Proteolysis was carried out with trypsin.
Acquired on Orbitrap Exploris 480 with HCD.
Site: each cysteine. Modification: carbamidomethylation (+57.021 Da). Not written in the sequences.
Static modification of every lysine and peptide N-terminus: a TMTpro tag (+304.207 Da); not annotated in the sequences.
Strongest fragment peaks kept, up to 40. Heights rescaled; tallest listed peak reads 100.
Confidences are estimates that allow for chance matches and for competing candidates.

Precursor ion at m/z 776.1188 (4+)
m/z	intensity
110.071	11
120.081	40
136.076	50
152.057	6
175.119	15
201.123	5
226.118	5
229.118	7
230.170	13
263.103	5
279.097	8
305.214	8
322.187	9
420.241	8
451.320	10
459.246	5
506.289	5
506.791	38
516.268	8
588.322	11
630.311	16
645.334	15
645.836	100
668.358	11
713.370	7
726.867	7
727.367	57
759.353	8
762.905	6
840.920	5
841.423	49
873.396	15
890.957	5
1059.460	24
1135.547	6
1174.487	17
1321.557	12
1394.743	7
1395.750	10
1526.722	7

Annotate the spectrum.
y1 +R at 175.119, y2 +F at 322.187, y3 +H at 459.246, y4 +G at 516.268, y5 +N at 630.311, y6 +E at 759.353, y7 +N at 873.396, y9 +GE at 1059.460, y10 +D at 1174.487, y11 +F at 1321.557, b1 +D at 420.241, b3²⁺ +CK at 506.791, b4²⁺ +Y at 588.322, b5²⁺ +D at 645.836, b6²⁺ +Y at 727.367, b8²⁺ +VE at 841.423, b9²⁺ +V at 890.957, int(VE-CO) at 201.123, int(VE) at 229.118, int(FD) at 263.103, int(YD) at 279.097, Imm-H at 110.071, Imm-F at 120.081, Imm-Y at 136.076, tag ion at 305.214

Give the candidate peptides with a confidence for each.
DCKYDYVEVFDGENENGHFR
How sure: 99%
Close rivals: none close